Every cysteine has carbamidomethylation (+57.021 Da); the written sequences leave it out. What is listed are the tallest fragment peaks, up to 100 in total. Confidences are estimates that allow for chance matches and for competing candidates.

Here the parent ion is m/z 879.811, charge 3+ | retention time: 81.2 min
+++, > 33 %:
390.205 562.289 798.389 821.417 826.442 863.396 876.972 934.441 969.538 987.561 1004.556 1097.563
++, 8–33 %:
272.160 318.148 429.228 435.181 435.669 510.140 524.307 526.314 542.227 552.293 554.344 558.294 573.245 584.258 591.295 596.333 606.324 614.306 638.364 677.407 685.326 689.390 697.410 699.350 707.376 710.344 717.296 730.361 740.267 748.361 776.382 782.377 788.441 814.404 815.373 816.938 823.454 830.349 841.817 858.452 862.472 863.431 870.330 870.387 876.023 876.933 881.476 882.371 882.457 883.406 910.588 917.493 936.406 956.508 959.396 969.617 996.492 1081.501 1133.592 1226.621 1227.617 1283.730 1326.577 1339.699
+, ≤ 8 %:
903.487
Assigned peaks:
606.324 → y6
707.376 → y7
816.938 → y15-H2O++
821.417 → y8
917.493 → y17-NH3++
969.538 → b9-H2O
987.561 → b9
1097.563 → y10
1226.621 → y11
1227.617 → y11 13C
1339.699 → y12
Peptide: SLLPFTQSIPLTIEYLNTASFGPK - highly likely
Calculated monoisotopic mass: 2636.4102 Da
Share of listed intensity explained: 21%
Bond coverage: 7 of 23

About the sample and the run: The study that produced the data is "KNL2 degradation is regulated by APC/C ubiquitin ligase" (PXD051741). Sampled organism(s): Arabidopsis thaliana. The peptides come from proteins digested with trypsin. Spectra were acquired on maXis.